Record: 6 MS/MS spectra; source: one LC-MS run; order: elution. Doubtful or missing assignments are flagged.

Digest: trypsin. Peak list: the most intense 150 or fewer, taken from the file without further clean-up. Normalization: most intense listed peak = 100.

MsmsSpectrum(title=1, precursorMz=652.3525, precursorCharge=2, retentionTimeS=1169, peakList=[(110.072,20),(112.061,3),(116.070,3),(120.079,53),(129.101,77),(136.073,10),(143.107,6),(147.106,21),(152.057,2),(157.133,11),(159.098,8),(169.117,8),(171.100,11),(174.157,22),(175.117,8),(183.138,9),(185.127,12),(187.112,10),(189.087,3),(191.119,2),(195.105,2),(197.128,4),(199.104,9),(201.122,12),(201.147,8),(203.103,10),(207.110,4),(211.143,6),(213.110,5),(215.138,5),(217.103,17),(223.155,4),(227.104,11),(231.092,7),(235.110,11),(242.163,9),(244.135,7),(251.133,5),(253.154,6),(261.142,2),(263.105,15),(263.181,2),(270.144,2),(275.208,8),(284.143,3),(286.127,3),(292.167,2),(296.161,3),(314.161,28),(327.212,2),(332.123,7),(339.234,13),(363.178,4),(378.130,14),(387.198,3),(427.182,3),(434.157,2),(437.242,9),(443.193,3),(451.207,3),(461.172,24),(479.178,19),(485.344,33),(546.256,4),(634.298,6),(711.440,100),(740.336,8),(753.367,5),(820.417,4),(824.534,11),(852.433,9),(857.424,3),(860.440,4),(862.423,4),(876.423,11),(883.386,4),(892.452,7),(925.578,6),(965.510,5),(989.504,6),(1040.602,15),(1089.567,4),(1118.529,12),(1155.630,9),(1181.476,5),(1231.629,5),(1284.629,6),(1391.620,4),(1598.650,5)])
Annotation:
711.44 → y6
129.10 → y1-H2O
120.08 → Imm-F
485.34 → y4
461.17 → b4-H2O
479.18 → b4
263.11 → b2
1040.60 → y9
378.13 → b3
824.53 → y7
235.11 → a2
437.24 → internal IPEP
1155.63 → y10
275.21 → y2
925.58 → y8
Shortlist:
1. FDDTIPEPIKK isolated at M+1, very high
Mods: none
Formula: C60H95N13O19
Calculated monoisotopic mass: 1301.6867 Da
Cleavages seen: 7 of 10

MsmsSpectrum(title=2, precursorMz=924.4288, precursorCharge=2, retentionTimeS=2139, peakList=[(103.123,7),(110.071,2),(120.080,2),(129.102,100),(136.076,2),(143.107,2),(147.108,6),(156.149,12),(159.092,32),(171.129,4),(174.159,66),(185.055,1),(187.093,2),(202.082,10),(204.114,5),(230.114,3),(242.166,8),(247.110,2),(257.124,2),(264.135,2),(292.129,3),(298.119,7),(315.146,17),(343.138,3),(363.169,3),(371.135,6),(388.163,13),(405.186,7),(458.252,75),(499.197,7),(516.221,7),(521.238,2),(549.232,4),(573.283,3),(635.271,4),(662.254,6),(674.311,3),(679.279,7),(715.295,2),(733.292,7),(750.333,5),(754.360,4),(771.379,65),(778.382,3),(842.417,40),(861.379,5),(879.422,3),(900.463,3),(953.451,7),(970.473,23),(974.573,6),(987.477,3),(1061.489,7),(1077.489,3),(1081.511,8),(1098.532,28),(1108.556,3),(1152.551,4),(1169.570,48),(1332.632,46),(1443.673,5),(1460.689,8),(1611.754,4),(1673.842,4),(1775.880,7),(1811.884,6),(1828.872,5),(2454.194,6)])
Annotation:
458.25 → y3
771.38 → y6
1169.57 → y10
1332.63 → y11
842.42 → y7
159.09 → Imm-W
1098.53 → y9
970.47 → y8
315.15 → internal WQ
388.16 → b3
202.08 → b2
1081.51 → y9-NH3
1460.69 → y12
733.29 → b6-NH3
679.28 → b5
516.22 → b4
953.45 → y8-NH3
499.20 → b4-NH3
371.14 → b3-NH3
662.25 → b5-NH3
1443.67 → y12-NH3
754.36 → y6-NH3
1152.55 → y10-NH3
573.28 → y4
363.17 → internal QYA
292.13 → internal QY
136.08 → Imm-Y
257.12 → internal QQ
264.14 → internal QY-CO
185.06 → b2-NH3
Shortlist:
1. SNWQYAQQAPTDPWR, very high
Mods: none
Formula: C83H114N24O25
Calculated monoisotopic mass: 1846.8387 Da
Cleavages seen: 10 of 14

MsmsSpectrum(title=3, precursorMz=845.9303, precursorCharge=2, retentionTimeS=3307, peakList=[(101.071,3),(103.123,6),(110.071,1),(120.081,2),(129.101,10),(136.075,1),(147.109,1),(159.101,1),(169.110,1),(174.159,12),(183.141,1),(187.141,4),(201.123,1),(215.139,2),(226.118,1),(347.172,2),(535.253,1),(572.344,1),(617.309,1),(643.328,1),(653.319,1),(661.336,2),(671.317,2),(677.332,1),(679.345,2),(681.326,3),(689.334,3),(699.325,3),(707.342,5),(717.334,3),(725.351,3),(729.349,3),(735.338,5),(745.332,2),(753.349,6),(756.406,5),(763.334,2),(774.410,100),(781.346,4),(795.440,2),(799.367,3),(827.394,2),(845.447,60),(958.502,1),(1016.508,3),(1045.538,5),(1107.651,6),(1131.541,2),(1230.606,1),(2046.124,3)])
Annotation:
129.10 → y1-H2O
1016.51 → y9
101.07 → Imm-Q
120.08 → Imm-F
1131.54 → y10
347.17 → b3
1230.61 → y11
677.33 → y6
535.25 → y4
Shortlist:
1. FAQLVDPELAAWSDK isolated at M+1, high
Mods: none
Formula: C78H116N18O24
Calculated monoisotopic mass: 1688.8410 Da
Cleavages seen: 6 of 14

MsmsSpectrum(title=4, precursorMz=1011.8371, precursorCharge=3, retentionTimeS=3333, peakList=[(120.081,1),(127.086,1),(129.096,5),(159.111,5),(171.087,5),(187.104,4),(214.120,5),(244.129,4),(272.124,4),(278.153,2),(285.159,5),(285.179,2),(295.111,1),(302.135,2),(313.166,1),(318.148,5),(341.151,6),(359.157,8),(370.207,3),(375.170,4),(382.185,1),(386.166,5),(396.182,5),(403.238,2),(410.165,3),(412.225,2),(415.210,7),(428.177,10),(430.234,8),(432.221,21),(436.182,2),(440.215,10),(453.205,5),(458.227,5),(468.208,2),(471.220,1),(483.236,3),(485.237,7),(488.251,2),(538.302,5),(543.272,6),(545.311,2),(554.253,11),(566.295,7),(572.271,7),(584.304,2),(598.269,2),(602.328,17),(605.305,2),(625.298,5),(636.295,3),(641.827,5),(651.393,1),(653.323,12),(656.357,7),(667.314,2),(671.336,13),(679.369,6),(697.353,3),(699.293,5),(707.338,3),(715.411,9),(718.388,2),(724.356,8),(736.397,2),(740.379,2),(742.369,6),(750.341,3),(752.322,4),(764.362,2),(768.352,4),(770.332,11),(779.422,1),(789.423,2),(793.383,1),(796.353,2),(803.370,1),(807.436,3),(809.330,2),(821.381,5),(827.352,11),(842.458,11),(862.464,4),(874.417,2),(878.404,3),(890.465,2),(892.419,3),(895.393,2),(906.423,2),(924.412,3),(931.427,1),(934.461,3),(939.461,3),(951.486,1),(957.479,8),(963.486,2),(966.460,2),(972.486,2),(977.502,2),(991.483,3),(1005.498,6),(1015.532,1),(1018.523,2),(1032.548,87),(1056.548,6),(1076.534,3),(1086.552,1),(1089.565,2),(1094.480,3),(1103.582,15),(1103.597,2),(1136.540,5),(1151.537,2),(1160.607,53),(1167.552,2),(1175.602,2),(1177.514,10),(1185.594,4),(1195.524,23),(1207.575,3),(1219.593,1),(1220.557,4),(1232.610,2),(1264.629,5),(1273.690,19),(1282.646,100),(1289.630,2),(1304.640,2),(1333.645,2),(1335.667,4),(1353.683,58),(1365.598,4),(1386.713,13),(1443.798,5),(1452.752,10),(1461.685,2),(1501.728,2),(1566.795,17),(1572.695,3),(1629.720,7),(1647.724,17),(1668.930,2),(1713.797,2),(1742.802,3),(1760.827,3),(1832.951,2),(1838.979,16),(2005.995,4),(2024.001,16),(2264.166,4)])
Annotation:
1032.55 → y10
1160.61 → y12
1195.52 → b14
432.22 → y4
1273.69 → y13
1647.72 → b19
602.33 → y6
1838.98 → y19
1103.58 → y11
770.33 → b9
827.35 → b10
428.18 → b5
1177.51 → b14-H2O
715.41 → y7
1629.72 → b19-H2O
566.30 → internal P[+15.9949]GPQGL
1443.80 → y15
214.12 → a3
699.29 → b8
272.12 → internal P[+15.9949]GT
752.32 → b9-H2O
1365.60 → b16
2264.17 → y24
410.17 → b5-H2O
924.41 → b11
1742.80 → b20-H2O
1572.70 → b18-H2O
1760.83 → b20
1094.48 → b13
545.31 → y5
488.25 → internal P[+15.9949]GFLG
1015.53 → y10-NH3
120.08 → Imm-F
1086.55 → y11-NH3
127.09 → a2
Shortlist:
1. GPSGEP[+15.9949]GTAGPP[+15.9949]GTP[+15.9949]GPQGLLGAP[+15.9949]GFLGLP[+15.9949]GSR, very low
2. GPSGEP[+15.9949]GTAGPP[+15.9949]GTP[+15.9949]GPQGILGAP[+15.9949]GFLGLP[+15.9949]GSR, very low

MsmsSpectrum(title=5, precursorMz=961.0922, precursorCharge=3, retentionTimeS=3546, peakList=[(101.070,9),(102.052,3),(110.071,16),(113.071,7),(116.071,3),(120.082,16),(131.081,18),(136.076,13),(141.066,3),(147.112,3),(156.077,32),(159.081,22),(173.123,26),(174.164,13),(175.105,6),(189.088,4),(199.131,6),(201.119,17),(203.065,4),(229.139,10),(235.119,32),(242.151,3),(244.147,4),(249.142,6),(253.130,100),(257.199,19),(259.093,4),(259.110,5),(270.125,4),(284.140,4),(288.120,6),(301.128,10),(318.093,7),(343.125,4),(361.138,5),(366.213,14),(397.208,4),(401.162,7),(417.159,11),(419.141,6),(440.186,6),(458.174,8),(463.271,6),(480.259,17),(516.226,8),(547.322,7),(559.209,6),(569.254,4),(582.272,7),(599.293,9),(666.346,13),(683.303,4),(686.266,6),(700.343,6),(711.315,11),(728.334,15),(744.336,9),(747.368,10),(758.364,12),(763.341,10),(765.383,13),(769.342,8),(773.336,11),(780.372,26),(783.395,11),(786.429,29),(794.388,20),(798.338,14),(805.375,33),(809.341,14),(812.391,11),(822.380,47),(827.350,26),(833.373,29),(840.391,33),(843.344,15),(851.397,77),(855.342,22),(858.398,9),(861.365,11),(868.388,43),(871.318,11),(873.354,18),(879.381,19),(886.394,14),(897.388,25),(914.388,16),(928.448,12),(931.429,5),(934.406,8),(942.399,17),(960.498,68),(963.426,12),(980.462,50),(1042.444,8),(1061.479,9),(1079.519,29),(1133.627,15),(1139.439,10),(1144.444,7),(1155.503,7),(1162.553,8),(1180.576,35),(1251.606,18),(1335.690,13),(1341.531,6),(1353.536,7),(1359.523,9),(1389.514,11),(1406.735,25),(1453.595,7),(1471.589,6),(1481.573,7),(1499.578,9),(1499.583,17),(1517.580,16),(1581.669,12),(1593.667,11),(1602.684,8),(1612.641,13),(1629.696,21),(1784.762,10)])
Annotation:
253.13 → y2
980.46 → y8
1180.58 → y10
235.12 → y2-H2O
156.08 → y1
1079.52 → y9
780.37 → y6
131.08 → a2
1251.61 → y11
942.40 → b17-H2O++
480.26 → y4
110.07 → Imm-H
120.08 → Imm-F
1517.58 → b13
366.21 → y3
136.08 → Imm-Y
1612.64 → b14-H2O
666.35 → y5
963.43 → y8-NH3
1389.51 → b12
1784.76 → b16-H2O
1139.44 → b10
763.34 → y6-NH3
101.07 → Imm-Q
1499.58 → b13-H2O
1162.55 → y10-H2O
1042.44 → b19-H2O++
318.09 → internal SDD
582.27 → y10-NH3++
686.27 → b12-H2O++
559.21 → b6-H2O
419.14 → internal TSDD
361.14 → b4
343.13 → b4-H2O
141.07 → b2-H2O
Shortlist:
1. GTSDDTFYDHYSQLATVEANWNLPH, very high
Mods: none
Formula: C128H177N33O44
Calculated monoisotopic mass: 2880.2627 Da
Cleavages seen: 14 of 24

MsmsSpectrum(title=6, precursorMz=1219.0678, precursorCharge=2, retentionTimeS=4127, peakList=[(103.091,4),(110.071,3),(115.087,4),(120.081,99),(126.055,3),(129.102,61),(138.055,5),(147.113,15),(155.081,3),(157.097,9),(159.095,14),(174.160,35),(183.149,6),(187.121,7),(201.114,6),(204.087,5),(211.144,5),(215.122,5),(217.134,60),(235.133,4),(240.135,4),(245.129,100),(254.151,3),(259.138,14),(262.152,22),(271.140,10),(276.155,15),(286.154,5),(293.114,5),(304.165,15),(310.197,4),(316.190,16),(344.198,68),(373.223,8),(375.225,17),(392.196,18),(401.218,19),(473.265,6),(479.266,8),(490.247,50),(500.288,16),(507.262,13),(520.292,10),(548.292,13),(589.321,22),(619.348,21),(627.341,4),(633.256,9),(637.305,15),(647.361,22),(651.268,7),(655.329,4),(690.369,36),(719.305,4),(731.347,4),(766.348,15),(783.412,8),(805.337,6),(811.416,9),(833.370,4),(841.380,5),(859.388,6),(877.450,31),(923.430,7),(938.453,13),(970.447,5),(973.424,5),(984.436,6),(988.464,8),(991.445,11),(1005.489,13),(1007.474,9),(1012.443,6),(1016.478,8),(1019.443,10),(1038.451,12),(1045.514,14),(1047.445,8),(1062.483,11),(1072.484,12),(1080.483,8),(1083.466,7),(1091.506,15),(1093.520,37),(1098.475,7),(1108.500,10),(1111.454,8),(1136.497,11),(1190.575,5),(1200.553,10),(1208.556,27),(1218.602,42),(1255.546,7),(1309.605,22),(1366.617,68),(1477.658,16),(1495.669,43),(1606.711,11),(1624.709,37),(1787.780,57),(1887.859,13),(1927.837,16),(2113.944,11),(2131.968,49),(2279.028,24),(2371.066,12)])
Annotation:
120.08 → Imm-F
344.20 → internal VFP
129.10 → a2
490.25 → y4
2131.97 → y18
690.37 → y6
2279.03 → y19
647.36 → b6
589.32 → y5
401.22 → b4
392.20 → internal FPF
375.23 → y3
1927.84 → b17-H2O
276.16 → y2
304.17 → b3
147.11 → y1
159.10 → Imm-W
1005.49 → y8
507.26 → internal PFVY
548.29 → b5
2113.94 → y18-H2O
520.29 → a5
157.10 → b2
988.46 → y8-NH3
373.22 → a4
286.15 → b3-H2O
Shortlist:
1. GVFPFVYDESSDSEWTVDVEK isolated at M+2, high
Mods: none
Formula: C111H155N23O39
Calculated monoisotopic mass: 2434.0853 Da
Cleavages seen: 12 of 20